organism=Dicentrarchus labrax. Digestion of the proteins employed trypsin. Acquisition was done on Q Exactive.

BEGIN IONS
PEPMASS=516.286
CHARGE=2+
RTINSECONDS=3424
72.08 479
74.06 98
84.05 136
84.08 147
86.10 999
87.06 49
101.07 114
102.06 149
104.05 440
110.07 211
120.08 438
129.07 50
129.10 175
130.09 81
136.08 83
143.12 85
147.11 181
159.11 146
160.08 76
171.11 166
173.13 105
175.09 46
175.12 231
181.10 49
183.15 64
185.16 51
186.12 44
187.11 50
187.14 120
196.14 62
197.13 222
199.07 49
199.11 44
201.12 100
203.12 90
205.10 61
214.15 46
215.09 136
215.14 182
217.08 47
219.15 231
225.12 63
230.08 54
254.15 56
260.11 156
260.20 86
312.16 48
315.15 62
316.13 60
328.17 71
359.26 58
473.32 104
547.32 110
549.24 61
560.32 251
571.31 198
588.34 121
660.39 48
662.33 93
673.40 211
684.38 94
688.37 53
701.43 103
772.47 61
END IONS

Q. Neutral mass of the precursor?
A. 1030.557 Da [(m/z − 1.00728) × 2].

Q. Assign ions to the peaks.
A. {"imm. V": 72.08, "imm. Q-NH3": 84.05, "imm. L/I": 86.10, "a2": 101.07, "imm. M": 104.05, "b2": 129.07, "y1": 175.12, "b3": 260.11, "y5": 560.32, "y6": 673.40, "y7": 772.47}

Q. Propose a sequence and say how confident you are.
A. {"GAMVLGQSLR": 0.99}

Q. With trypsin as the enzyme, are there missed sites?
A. There are none.

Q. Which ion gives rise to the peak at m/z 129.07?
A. The annotation at m/z 129.07 is b2, which stands for the first 2 residues (GA), charge 1+.